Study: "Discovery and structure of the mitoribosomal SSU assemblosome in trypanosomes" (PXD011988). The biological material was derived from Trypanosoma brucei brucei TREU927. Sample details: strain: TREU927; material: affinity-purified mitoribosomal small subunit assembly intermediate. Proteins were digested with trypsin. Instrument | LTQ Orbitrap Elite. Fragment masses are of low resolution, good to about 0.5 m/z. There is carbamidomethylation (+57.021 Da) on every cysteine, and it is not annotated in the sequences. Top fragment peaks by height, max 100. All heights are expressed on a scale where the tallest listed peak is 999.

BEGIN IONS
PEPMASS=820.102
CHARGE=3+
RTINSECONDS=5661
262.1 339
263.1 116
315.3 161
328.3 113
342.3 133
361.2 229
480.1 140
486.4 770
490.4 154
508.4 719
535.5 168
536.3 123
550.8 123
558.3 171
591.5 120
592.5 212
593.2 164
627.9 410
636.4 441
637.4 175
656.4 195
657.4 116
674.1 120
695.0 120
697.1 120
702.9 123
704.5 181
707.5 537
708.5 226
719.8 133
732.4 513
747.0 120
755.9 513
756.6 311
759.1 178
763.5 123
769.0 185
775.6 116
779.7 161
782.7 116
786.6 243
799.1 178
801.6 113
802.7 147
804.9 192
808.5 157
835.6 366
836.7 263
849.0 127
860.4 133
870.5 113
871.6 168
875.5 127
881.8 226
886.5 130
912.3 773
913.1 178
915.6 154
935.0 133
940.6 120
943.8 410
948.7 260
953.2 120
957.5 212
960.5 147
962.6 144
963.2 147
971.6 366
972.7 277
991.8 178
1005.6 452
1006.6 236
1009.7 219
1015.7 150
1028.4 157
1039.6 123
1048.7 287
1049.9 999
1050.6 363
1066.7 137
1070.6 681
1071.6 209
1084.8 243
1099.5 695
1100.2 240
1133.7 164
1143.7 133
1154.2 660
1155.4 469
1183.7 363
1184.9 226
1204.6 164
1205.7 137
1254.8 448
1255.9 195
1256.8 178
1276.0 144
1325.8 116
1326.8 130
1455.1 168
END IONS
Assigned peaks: 262.1 y2, 361.2 y3, 508.4 y4, 636.4 y5, 707.5 y6, 835.6 y7, 948.7 y8, 1005.6 y9, 1133.7 y10, 695.0 y13(2+), 342.3 b3, 886.5 b8, 957.5 b9, 1070.6 b10, 1183.7 b11, 592.5 b11(2+), 1254.8 b12, 627.9 b12(2+), 1325.8 b13, 755.9 b15(2+), 912.3 b18(2+), 1049.9 b20(2+), 1099.5 b21(2+), 490.4 y4-18, 747.0 b15-18(2+), 637.4 y5 M+1, 708.5 y6 M+1, 1006.6 y9 M+1, 1071.6 b10 M+1, 1184.9 b11 M+1, 1255.9 b12 M+1
Proposed sequence: FPPMNVAEAILAAQGLQAQFVSR
Assignment confidence: 99%
Modified residues: none | Chemical formula: C111H176N30O31S | Calculated mass: 2457.2838 Da | Backbone bonds with an ion: 15 of 22 | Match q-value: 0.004 | From protein: Uncharacterized protein (Tb05.45E22.350, Q57Z41) | Location: 229-251 | Species: Trypanosoma brucei | Measured neutral mass: 2457.284 Da | Cleavage: one end was not made by the enzyme | Residues whose order the peaks leave open: F1-P3, M4-E8, S22-R23